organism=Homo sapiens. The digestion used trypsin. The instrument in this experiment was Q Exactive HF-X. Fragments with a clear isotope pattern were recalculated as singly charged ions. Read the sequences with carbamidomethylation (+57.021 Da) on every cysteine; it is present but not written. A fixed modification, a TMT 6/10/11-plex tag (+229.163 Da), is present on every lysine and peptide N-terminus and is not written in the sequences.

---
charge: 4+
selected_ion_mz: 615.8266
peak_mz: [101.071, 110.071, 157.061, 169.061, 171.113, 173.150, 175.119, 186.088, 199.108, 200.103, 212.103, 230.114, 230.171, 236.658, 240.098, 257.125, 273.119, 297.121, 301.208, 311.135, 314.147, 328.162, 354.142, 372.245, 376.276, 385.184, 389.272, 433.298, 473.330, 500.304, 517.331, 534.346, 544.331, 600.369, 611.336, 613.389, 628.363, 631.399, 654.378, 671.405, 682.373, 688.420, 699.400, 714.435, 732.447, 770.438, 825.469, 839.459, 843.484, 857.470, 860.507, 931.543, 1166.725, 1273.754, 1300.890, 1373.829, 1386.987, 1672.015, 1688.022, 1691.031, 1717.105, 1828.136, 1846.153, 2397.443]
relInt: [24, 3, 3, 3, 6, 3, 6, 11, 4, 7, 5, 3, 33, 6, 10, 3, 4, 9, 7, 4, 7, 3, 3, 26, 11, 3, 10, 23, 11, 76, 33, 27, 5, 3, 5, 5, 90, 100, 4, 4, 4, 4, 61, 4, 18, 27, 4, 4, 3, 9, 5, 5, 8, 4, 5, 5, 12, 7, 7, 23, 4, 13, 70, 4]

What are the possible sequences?
* AAQQAASSSGQGQQAQTPTGK - 99%

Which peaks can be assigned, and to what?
[(376.276, "y1"), (433.298, "y2"), (534.346, "y3"), (631.399, "y4"), (732.447, "y5"), (860.507, "y6"), (931.543, "y7"), (301.208, "b1"), (372.245, "b2"), (500.304, "b3"), (628.363, "b4"), (699.400, "b5"), (770.438, "b6"), (857.470, "b7"), (613.389, "y4-H2O"), (714.435, "y5-H2O"), (843.484, "y6-NH3"), (611.336, "b4-NH3"), (682.373, "b5-NH3"), (839.459, "b7-H2O"), (600.369, "a4"), (671.405, "a5"), (171.113, "TP-CO internal"), (186.088, "GQ internal"), (199.108, "TP internal"), (200.103, "AQ internal"), (212.103, "QT-H2O internal"), (230.114, "QT internal"), (257.125, "QQ internal"), (273.119, "SGQ internal"), (314.147, "QGQ internal"), (328.162, "AQQ internal"), (385.184, "GQQA internal"), (101.071, "immonium Q"), (230.171, "cleaved tag")]

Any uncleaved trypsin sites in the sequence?
None.

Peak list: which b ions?
b1, b2, b3, b4, b5, b6 and b7.